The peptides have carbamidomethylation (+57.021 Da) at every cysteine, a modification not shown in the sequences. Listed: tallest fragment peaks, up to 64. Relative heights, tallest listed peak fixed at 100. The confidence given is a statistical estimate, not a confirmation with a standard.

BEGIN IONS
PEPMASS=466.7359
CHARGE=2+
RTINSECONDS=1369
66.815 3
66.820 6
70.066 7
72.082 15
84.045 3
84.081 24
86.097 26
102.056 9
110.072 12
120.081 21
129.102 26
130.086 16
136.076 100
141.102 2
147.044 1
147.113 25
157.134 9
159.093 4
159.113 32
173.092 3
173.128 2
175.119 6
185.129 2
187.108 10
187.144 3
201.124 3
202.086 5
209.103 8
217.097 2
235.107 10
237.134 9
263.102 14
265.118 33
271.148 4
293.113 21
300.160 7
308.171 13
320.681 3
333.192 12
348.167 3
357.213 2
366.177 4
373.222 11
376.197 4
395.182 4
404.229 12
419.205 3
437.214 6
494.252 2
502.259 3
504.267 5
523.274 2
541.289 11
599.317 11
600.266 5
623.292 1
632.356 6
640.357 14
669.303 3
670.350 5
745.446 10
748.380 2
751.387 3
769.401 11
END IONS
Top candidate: YEVHAWK
Reliability: 0.99
Close rivals: none found
PTMs: none
Chemical formula: C45H61N11O11
Explained intensity: 63%
Bonds covered: 6 of 6
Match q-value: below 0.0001
Protein: prolyl oligopeptidase (pep, Q1DAS8)
Location: 275-281
Measured neutral mass: 931.457 Da
Fragment annotation: 136.076 Imm-Y, 265.118 a2, 129.102 y1-H2O, 147.113 y1, 84.081 Imm-K-NH3, 293.113 b2, 130.086 y1-NH3, 72.082 Imm-V, 640.357 y5, 308.171 VHA internal, 110.072 Imm-H, 404.229 y3, 333.192 y2, 769.401 y6, 541.289 y4, 237.134 VH internal, 102.056 Imm-E, 209.103 HA internal, 437.214 EVHA internal, 376.197 y6-H2O²⁺, 159.093 Imm-W, 271.148 y4²⁺, 366.177 EVH internal, 395.182 HAW internal, 84.045 Imm-E-H2O, 320.681 y5²⁺, 348.167 EVH-H2O internal, 751.387 y6-H2O, 494.252 VHAW internal, 523.274 y4-H2O

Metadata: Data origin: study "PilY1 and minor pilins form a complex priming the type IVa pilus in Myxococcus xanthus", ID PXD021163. The sample was taken from Myxococcus xanthus DK 1622. Conditions of this sample: strain: DK1622 derivative. The digestion used trypsin. Instrument for these spectra: Q Exactive.